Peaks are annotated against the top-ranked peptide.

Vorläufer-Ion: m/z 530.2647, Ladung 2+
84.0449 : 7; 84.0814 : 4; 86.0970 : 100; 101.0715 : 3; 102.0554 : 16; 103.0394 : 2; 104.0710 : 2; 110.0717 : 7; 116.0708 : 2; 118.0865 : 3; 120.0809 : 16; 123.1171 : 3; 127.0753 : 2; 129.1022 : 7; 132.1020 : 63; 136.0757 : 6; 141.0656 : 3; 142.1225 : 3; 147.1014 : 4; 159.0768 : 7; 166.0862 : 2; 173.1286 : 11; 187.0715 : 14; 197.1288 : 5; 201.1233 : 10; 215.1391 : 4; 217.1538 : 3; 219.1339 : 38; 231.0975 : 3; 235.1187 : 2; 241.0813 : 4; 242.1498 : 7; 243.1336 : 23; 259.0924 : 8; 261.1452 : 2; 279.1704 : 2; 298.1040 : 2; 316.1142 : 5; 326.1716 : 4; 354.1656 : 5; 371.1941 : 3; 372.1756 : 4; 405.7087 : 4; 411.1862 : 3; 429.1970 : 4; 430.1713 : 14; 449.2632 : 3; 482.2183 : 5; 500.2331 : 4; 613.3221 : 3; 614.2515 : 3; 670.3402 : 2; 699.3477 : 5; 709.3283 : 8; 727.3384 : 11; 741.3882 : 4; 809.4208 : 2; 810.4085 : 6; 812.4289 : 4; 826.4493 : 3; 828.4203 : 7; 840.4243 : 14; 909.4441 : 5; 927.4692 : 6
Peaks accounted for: 84.0449 -> immonium E-H2O, 86.0970 -> immonium L/I, 101.0715 -> immonium Q, 102.0554 -> a1, 132.1020 -> y1, 159.0768 -> int. GE-CO, 187.0715 -> int. GE, 231.0975 -> a2, 241.0813 -> b2-H2O, 242.1498 -> int. IQ, 243.1336 -> y2-H2O, 259.0924 -> b2, 261.1452 -> y2, 298.1040 -> int. GEE-H2O, 316.1142 -> int. GEE, 354.1656 -> b3-H2O, 371.1941 -> int. EIQ, 372.1756 -> b3, 429.1970 -> y4-H2O, 482.2183 -> b4-H2O, 500.2331 -> b4, 613.3221 -> b5, 670.3402 -> b6
Likeliest peptide: EEIQLGEEL
Certainty: 99%
Chemical formula: C45H74N10O19 | Monoisotopic mass: 1058.5132 Da | Mass error: +1.6 ppm | Share of listed intensity explained: 54% | Bond coverage: 7 of 8 | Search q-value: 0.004 | Taxon: Homo sapiens | Precursor neutral mass: 1058.515 Da

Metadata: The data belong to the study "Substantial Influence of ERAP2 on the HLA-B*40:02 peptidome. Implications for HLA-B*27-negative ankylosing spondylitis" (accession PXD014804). Species sampled: Homo sapiens. HLA class I peptides immunopurified from 1x10^9 cells with W6/32 antibody, eluted with 1% TFA, 5 kDa filtered; Reprosil C18-Aqua capillary column, 180 min 7-40% acetonitrile gradient, Q Exactive Plus data-dependent MS/MS. Recorded for this sample: strain: HMy2.C1R transfected with HLA-B*40:02; material: B lymphoblastoid cells; extract: HLA class I-bound peptides (W6/32 immunoaffinity, acid elution). The peptides under study were measured in the absence of a protease digestion step. Peptides were fragmented with HCD.